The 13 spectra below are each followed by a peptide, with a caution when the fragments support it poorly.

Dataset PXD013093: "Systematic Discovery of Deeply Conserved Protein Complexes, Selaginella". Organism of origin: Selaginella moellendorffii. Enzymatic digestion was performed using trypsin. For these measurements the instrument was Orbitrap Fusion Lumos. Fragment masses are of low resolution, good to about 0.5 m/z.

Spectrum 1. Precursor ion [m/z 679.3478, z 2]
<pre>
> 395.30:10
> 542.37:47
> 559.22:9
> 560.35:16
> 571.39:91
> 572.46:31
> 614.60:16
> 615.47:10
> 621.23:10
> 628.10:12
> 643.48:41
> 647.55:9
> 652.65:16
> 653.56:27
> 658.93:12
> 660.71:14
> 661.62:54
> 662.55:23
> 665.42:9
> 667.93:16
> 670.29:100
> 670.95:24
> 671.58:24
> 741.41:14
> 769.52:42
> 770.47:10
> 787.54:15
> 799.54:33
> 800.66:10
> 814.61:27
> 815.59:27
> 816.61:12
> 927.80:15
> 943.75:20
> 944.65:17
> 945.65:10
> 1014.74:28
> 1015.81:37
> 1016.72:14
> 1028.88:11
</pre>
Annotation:
- 571.39: y5+
- 799.54: y7+ +EV
- 927.80: y8+ +Q
- 1028.88: y9+ +T
- 559.22: b5+
- 787.54: b7+ +EV
- 542.37: b5-NH3+
- 572.46: y5+ 13C
- 800.66: y7+ 13C
Call: EEATQEVPVEVK (99%)
Mods: none
Chemical formula: C58H96N14O23
Monoisotopic mass: 1356.6773 Da
Precursor mass error: +2.8 ppm
Bonds covered: 4 of 11
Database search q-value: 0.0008
Order taken from the database: E1-A3, E6-V7, P8-K12

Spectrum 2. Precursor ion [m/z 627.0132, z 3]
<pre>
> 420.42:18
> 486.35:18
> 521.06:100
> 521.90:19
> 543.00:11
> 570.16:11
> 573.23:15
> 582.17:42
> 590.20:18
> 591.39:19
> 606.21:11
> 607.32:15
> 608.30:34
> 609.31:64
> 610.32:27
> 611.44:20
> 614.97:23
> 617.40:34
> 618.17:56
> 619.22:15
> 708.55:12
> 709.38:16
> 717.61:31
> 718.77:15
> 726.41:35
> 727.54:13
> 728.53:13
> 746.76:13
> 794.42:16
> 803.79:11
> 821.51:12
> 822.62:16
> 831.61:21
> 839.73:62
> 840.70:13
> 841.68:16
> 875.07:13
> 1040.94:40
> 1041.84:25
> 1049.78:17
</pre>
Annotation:
- 717.61: y6+
- 1040.94: y9+ +PLL
- 521.06: y9++
- 726.41: b6+
- 839.73: b7+ +I
- 1049.78: b9+ +PL
- 582.17: b10++ +L
- 746.76: b13++ +SEI
- 708.55: b6-H2O+
- 821.51: b7-H2O+
- 822.62: b7-NH3+
- 573.23: b10-H2O++
- 718.77: y6+ 13C
- 727.54: b6+ 13C
- 840.70: b7+ 13C
- 1041.84: y9+ 13C
Call: AEFTNYIPLLSEILQK (90%)
Mods: none
Chemical formula: C88H139N19O26
Monoisotopic mass: 1878.0139 Da
Precursor mass error: +2.1 ppm
Bonds covered: 5 of 15
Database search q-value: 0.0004
Order taken from the database: A1-Y6, P8-L9, S11-I13, L14-K16

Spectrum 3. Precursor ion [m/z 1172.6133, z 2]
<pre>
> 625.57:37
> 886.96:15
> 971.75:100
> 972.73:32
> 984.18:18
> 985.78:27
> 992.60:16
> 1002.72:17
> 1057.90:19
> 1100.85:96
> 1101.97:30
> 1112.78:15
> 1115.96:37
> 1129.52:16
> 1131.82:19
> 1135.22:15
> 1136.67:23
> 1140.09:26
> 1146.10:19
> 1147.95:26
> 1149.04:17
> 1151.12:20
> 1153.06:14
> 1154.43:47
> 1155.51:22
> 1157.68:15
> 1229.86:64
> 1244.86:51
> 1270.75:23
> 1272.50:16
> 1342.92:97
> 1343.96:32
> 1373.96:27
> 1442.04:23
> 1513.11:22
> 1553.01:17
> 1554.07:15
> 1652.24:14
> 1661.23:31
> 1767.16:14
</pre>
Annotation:
- 971.75: y10+
- 1100.85: y11+ +E
- 1229.86: y12+ +E
- 1342.92: y13+ +L
- 1442.04: y14+ +V
- 1513.11: y15+ +A
- 1002.72: b9+
- 1115.96: b10+ +L
- 1244.86: b11+ +E
- 1373.96: b12+ +E
- 985.78: b9-NH3+
- 972.73: y10+ 13C
- 1101.97: y11+ 13C
- 1343.96: y13+ 13C
Call: ALELYNQAVLEEPSNAGALVSR (90%)
Mods: none
Chemical formula: C102H166N28O35
Monoisotopic mass: 2343.2070 Da
Precursor mass error: +2.1 ppm
Bonds covered: 6 of 21
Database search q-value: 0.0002
Order taken from the database: A1-Q7, P13-R22

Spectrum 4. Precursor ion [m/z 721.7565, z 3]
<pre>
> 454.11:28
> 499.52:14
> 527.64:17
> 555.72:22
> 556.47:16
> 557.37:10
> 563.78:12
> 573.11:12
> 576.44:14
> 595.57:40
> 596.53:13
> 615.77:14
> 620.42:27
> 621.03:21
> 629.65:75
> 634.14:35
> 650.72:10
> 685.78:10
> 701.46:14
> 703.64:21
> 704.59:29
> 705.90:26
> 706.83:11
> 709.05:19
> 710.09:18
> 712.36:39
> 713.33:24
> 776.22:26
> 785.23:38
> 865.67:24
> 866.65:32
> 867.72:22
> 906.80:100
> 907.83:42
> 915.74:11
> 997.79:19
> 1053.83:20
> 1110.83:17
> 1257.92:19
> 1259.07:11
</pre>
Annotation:
- 595.57: y5+
- 906.80: y8+ +PTL
- 454.11: y8++
- 1053.83: y9+ +F
- 527.64: y9++
- 997.79: b9+
- 499.52: b9++
- 1110.83: b10+ +L
- 1257.92: b11+ +F
- 629.65: b11++
- 785.23: b14++ +PTL
- 866.65: b8-H2O+
- 776.22: b14-H2O++
- 596.53: y5+ 13C
- 867.72: b8-H2O+ 13C
- 907.83: y8+ 13C
- 1259.07: b11+ 13C
Call: LSRPDDSLLLFPTLPILPR (90%)
Mods: none
Chemical formula: C101H167N25O27
Monoisotopic mass: 2162.2463 Da
Precursor mass error: +0.6 ppm
Bonds covered: 4 of 18
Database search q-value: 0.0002
Order taken from the database: L1-L9, P12-L14, P15-R19

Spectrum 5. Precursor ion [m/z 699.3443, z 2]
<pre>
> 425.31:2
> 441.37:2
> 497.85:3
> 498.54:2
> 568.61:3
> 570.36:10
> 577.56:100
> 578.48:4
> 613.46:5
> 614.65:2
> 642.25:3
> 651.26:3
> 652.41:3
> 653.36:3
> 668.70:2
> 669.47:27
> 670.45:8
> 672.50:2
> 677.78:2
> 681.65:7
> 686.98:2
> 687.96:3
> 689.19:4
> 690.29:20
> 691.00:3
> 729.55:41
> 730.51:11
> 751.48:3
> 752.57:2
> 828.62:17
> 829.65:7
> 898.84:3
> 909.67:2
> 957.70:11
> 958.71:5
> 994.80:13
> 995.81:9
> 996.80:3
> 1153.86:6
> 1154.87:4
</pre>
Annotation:
- 729.55: y6+
- 828.62: y7+ +V
- 957.70: y8+ +E
- 1153.86: y10+ +PV
- 577.56: y10++
- 441.37: b4+
- 570.36: b5+ +E
- 669.47: b6+ +V
- 690.29: precursor-H2O++
- 670.45: b6+ 13C
- 730.51: y6+ 13C
- 829.65: y7+ 13C
- 958.71: y8+ 13C
- 1154.87: y10+ 13C
Call: DEPVEVPEQDLK (90%)
Mods: none
Chemical formula: C60H96N14O24
Monoisotopic mass: 1396.6722 Da
Precursor mass error: +1.3 ppm
Bonds covered: 4 of 11
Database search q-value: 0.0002
Taxon: Selaginella moellendorffii
Order taken from the database: D1-E2, P3-V4, P7-K12

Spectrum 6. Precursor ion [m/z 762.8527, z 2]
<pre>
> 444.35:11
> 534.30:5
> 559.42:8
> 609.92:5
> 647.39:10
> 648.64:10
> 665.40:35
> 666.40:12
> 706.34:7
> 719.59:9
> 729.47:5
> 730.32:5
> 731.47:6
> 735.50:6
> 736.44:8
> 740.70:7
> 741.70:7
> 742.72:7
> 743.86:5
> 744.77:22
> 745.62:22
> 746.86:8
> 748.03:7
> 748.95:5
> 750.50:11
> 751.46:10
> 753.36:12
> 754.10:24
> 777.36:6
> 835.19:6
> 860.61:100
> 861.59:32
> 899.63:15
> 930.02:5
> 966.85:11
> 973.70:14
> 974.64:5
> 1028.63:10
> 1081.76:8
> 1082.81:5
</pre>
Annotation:
- 444.35: y4+
- 559.42: y5+ +D
- 860.61: y8+ +PGF
- 973.70: y9+ +L
- 665.40: b6+
- 534.30: b5-H2O+
- 647.39: b6-H2O+
- 754.10: precursor-H2O++
- 666.40: b6+ 13C
- 861.59: y8+ 13C
- 974.64: y9+ 13C
Call: YDSGELPGFDPATR (90%)
Mods: none
Chemical formula: C67H97N17O24
Monoisotopic mass: 1523.6892 Da
Precursor mass error: +1.1 ppm
Bonds covered: 4 of 13
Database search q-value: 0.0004
Order taken from the database: Y1-E5, P7-F9, P11-R14

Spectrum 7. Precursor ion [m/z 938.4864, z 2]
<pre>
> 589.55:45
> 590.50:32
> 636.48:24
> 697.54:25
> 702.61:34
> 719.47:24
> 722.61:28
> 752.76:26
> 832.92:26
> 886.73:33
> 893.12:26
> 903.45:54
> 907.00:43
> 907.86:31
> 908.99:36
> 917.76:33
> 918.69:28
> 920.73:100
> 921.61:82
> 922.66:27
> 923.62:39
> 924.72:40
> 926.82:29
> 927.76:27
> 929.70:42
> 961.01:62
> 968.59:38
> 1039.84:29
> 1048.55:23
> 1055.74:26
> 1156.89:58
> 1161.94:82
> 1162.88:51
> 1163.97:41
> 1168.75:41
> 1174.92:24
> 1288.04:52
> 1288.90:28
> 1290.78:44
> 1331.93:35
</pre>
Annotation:
- 589.55: y5+
- 702.61: y6+ +L
- 886.73: y8+ +AL
- 722.61: y14++
- 1174.92: b12+
- 929.70: precursor-H2O++
Call: DFGLSAAQAEALLGM[+15.9949]PLR (60%)

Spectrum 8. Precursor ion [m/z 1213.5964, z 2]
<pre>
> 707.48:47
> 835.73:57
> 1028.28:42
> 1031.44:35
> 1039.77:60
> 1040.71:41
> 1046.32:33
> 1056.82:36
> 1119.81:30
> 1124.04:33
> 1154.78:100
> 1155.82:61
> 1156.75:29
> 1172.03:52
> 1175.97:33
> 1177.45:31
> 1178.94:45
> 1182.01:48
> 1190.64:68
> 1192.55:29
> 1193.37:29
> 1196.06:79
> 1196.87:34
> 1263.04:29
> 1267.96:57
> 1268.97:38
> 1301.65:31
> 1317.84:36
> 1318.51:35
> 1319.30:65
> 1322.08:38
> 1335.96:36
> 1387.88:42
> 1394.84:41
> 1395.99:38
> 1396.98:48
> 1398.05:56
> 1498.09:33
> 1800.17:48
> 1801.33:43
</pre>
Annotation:
- 707.48: y7+
- 835.73: y8+ +Q
- 1039.77: y10+ +GF
- 1154.78: y11+ +D
- 1267.96: y12+ +L
- 1396.98: y13+ +E
- 1498.09: y14+ +T
- 1056.82: y19++
- 1387.88: b12+
- 1040.71: y10+ 13C
- 1155.82: y11+ 13C
- 1268.97: y12+ 13C
Call: EQGLIQM[+15.9949]LTELDGFQSGLTSSR (90%)
Mods: oxidation on M7
Chemical formula: C102H168N28O38S
Monoisotopic mass: 2425.1795 Da
Precursor mass error: -0.5 ppm
Bonds covered: 8 of 21
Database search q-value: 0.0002
Order taken from the database: E1-G3, L4-L8, G13-F14, S16-R22

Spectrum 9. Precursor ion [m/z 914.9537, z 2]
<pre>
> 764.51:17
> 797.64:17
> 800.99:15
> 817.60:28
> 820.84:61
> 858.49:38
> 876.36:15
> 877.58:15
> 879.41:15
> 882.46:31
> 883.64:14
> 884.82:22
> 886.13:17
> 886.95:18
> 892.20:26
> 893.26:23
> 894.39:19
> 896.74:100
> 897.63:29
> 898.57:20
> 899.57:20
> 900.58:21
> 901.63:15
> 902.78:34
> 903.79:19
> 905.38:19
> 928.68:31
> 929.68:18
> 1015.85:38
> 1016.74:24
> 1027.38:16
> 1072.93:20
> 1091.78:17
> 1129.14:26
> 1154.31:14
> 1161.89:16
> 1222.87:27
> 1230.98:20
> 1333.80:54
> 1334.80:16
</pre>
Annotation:
- 1333.80: y12+
- 858.49: y16++
- 1334.80: y12+ 13C
Call: LPADVGDENGETIITER (90%)
Mods: none
Chemical formula: C76H125N21O31
Monoisotopic mass: 1827.8850 Da
Precursor mass error: +4.3 ppm
Bonds covered: 2 of 16
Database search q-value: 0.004
Order taken from the database: P2-V5, G6-R17

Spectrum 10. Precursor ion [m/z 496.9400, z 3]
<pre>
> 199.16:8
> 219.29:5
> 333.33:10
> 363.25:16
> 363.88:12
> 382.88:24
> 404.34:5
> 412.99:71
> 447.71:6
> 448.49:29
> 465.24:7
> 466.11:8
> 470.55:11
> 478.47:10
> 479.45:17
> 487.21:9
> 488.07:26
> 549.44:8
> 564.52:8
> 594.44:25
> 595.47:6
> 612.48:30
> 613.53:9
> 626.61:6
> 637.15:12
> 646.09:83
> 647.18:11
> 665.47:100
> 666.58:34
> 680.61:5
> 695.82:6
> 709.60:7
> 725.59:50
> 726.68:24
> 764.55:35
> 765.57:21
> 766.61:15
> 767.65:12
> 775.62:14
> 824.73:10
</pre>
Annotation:
- 594.44: y5+
- 665.47: y6+ +A
- 333.33: y6++
- 709.60: y14++
- 824.73: b9+
- 412.99: b9++
- 448.49: b10++ +A
- 479.45: b5-H2O+ or y4-H2O+
- 488.07: b11-H2O++ or y10-H2O++
- 595.47: y5+ 13C
- 666.58: y6+ 13C
Call: AILQAQAAGAPNAHR (50%)

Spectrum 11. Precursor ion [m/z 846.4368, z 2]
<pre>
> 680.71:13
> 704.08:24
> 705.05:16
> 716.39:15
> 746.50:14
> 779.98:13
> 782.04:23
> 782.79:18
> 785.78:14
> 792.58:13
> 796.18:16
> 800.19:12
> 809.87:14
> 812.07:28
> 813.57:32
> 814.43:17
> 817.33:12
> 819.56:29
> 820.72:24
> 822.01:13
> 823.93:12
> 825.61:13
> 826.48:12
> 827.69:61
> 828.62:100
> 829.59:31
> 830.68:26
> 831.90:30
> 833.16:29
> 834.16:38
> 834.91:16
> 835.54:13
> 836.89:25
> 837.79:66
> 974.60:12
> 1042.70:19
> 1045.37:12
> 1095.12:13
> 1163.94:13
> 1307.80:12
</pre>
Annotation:
- 1307.80: b12+
- 837.79: precursor-H2O++
Call: QASLEQYSETAVLPR (90%)
Mods: none
Chemical formula: C73H118N20O26
Monoisotopic mass: 1690.8526 Da
Precursor mass error: +3.8 ppm
Bonds covered: 1 of 14
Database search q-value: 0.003
Order taken from the database: Q1-V12, L13-R15

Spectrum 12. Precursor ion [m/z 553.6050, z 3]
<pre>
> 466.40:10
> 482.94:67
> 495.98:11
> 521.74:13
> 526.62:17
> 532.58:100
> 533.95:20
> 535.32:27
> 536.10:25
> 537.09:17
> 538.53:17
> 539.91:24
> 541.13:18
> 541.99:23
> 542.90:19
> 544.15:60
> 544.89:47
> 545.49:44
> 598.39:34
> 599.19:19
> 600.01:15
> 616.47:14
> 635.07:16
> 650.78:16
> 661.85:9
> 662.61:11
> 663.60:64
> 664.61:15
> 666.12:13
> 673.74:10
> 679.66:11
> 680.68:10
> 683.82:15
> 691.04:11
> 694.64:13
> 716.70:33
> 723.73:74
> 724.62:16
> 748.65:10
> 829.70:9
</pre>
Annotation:
- 635.07: y11++
- 663.60: y12++ +G
Call: M[+15.9949]WGALQDM[+15.9949]PHLLSK (90%)
Mods: oxidation on M1 and oxidation on M8
Chemical formula: C73H115N19O21S2
Monoisotopic mass: 1657.7956 Da
Precursor mass error: -1.5 ppm
Bonds covered: 2 of 13
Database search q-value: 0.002
Taxon: Selaginella moellendorffii
Order taken from the database: M1-W2, A4-K14

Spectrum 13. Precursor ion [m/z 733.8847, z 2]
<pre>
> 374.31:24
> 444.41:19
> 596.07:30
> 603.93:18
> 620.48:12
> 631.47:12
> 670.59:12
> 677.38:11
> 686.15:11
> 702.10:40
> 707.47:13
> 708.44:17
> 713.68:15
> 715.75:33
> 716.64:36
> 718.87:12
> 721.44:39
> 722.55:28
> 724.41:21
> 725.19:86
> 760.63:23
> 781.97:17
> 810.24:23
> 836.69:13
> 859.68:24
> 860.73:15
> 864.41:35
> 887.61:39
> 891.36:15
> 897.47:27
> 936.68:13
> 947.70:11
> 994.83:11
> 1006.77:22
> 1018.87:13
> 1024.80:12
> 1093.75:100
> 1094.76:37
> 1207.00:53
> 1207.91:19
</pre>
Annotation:
- 631.47: y5+
- 760.63: y6+ +E
- 859.68: y7+ +V
- 1006.77: y8+ +M[+15.9949]
- 1093.75: y9+ +S
- 1207.00: y10+ +I
- 603.93: y10++
- 374.31: b3+ +M[+15.9949]LI
- 707.47: b6+ +SM[+15.9949]V
- 836.69: b7+ +E
- 725.19: precursor-H2O++
- 860.73: y7+ 13C
- 1094.76: y9+ 13C
- 1207.91: y10+ 13C
Call: M[+15.9949]LISM[+15.9949]VETELLR (99%)
Mods: oxidation on M1 and oxidation on M5
Chemical formula: C62H111N15O21S2
Monoisotopic mass: 1465.7520 Da
Precursor mass error: +1.9 ppm
Bonds covered: 6 of 11
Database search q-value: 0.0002
Taxon: Selaginella moellendorffii
Order taken from the database: M1-L2, T8-R12